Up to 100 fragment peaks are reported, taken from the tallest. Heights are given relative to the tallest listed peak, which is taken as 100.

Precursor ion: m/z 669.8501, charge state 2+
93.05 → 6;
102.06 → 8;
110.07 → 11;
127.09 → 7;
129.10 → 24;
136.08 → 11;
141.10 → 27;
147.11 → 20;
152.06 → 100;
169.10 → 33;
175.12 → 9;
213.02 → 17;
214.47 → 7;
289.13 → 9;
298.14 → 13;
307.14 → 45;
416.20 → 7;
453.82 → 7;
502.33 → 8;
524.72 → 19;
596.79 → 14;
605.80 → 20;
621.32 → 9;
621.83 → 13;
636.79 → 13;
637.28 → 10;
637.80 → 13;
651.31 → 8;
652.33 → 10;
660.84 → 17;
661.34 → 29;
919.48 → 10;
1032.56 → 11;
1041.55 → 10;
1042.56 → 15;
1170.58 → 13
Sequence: PAETNLRHIC(cam)K [0.99]
Modifications: carbamidomethylation on C10; Calculated mass: 1337.6874 Da; Precursor mass error: -1.3 ppm; Cleavages seen: 6 of 10; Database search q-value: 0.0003; Residues the ladder does not order: T4-H8
Annotated peaks:
mz,ion
147.11,y1
307.14,y2
1041.55,y8
1170.58,y9
621.32,y10^2
169.10,b2
298.14,b3
919.48,b8
1032.56,b9
596.79,b10^2
129.10,y1-18
289.13,y2-18
141.10,a2
660.84,p-18^2
661.34,p-17^2
102.06,imm(E)
110.07,imm(H)
621.83,y10^2+i

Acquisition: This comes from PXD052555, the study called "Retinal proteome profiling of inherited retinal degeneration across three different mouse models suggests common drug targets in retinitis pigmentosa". Sample origin: Mus musculus. The sample: material: retina; genotype: wild type; health: healthy; time: postnatal day 38; setting: dark rearing to postnatal day 28, then cyclic light rearing for 9 days; sex: female. Enzymatic digestion was performed using trypsin. The peptide ions were fragmented by HCD; the mass spectrometer was Q Exactive.